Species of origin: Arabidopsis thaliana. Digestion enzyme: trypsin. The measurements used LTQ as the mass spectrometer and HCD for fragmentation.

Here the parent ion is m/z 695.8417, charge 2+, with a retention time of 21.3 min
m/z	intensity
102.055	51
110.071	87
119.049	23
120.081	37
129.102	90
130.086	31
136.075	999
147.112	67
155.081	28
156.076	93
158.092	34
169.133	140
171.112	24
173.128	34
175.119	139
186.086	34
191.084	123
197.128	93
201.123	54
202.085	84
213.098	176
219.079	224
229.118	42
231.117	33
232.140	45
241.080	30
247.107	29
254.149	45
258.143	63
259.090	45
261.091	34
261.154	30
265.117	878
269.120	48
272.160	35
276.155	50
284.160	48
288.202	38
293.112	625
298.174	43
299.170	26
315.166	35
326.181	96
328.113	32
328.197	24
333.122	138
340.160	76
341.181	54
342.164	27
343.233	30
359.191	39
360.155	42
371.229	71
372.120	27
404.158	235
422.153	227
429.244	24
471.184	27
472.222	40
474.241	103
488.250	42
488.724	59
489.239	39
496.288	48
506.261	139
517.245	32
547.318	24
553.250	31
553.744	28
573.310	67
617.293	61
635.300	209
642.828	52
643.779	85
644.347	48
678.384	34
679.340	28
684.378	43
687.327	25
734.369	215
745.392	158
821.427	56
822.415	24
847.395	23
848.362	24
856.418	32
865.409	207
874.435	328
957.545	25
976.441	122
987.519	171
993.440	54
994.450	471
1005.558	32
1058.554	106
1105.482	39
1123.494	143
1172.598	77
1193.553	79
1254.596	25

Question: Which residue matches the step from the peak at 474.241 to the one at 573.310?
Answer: Difference 99.069, in line with valine (V) (residue mass 99.068).

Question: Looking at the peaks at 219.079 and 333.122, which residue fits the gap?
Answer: The gap comes to 114.043. The residue that fits is asparagine (N), residue mass 114.043.

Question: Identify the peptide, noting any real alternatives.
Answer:
1. M(+15.99)ANAIETAVNQGR, probability 99%

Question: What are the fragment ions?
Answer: 874.44 [y8], 404.16 [b4], 219.08 [b2], 987.52 [y9], 745.39 [y7], 175.12 [y1], 333.12 [b3], 191.08 [a2], 1058.55 [y10], 474.24 [y4], 1172.60 [y11], 340.16 [b4-CH4SO], 573.31 [y5], 102.06 [Imm-E], 644.35 [y6], 254.15 [internal-TAV-H2O], 232.14 [y2], 272.16 [internal-TAV], 158.09 [y1-NH3], 856.42 [y8-H2O], 517.25 [b5], 155.08 [b2-CH4SO], 299.17 [internal-NAI], 687.33 [p-NH3 2+]